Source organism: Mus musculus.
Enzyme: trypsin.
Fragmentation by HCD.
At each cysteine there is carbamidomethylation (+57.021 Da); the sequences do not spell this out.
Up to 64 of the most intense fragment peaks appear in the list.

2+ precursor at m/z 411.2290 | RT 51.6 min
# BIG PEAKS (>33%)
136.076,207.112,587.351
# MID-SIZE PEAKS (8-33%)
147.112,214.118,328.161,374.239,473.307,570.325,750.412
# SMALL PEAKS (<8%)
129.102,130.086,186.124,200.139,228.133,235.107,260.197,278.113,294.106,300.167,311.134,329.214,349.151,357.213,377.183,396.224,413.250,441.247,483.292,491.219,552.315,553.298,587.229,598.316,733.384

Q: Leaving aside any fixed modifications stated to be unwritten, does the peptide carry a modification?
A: No, there is none to report.

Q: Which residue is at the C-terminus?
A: K, lysine.

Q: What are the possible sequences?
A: FSNVNLK
Est. probability: 99%

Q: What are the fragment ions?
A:
  129.102 y_1-H2O
  130.086 y_1-NH3
  147.112 y_1
  186.124 internal NV-CO
  200.139 internal NL-CO
  207.112 a_2
  214.118 internal NV
  228.133 internal NL
  235.107 b_2
  260.197 y_2
  328.161 internal NVN
  349.151 b_3
  357.213 y_3-NH3
  374.239 y_3
  441.247 internal NVNL
  473.307 y_4
  570.325 y_5-NH3
  587.351 y_5